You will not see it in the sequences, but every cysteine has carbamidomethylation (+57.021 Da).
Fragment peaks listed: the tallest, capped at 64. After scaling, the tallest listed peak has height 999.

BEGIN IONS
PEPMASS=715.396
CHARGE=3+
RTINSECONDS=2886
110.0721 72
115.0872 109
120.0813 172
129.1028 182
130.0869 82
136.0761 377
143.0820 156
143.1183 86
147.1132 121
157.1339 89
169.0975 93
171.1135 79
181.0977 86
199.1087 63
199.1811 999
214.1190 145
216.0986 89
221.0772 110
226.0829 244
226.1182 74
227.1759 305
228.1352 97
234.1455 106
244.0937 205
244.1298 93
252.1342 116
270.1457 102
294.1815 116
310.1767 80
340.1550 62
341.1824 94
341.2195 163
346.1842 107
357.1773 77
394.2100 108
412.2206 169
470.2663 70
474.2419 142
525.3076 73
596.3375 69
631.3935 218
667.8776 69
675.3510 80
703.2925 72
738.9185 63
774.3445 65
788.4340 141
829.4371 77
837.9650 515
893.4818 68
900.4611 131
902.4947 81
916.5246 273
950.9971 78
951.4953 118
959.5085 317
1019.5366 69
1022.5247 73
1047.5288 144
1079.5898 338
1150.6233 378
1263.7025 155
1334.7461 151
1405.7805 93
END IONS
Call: IINEPTAAAIAYGLDKKVGAE
P(correct): 99%
Next best: n/a
Chemical formula: C96H158N24O31 | Matched intensity: 71% | Protein match: Heat shock cognate 71 kDa protein (HSPA8, P11142) | Residues: 172-192 | Precursor neutral mass: 2143.166 Da
Fragment annotation: 199.1811 = a2; 837.9650 = y17 2+; 1150.6233 = y11; 136.0761 = Y immonium; 1079.5898 = y10; 959.5085 = y19 2+; 227.1759 = b2; 916.5246 = y9; 226.0829 = internal NE-H2O; 631.3935 = y6; 244.0937 = internal NE; 412.2206 = internal PTAAA; 341.2195 = b3; 143.0820 = internal AA; 1263.7025 = y12; 1334.7461 = y13; 214.1190 = internal AAA; 951.4953 = y19-NH3 2+ 13C; 115.0872 = internal AA-CO; 270.1457 = internal PTA; 228.1352 = internal IN; 1405.7805 = y14; 244.1298 = internal DK; 216.0986 = internal NE-CO; 181.0977 = internal PT-H2O; 143.1183 = internal GL-CO; 902.4947 = y18 2+; 171.1135 = internal GL; 950.9971 = y19-NH3 2+; 357.1773 = y4-H2O; 829.4371 = y17-NH3 2+; 525.3076 = internal PTAAAI; 470.2663 = b4; 667.8776 = y13 2+; 893.4818 = y18-H2O 2+; 199.1087 = internal PT; 738.9185 = y15 2+

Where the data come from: Taxon: Homo sapiens. MS/MS fragmentation: HCD.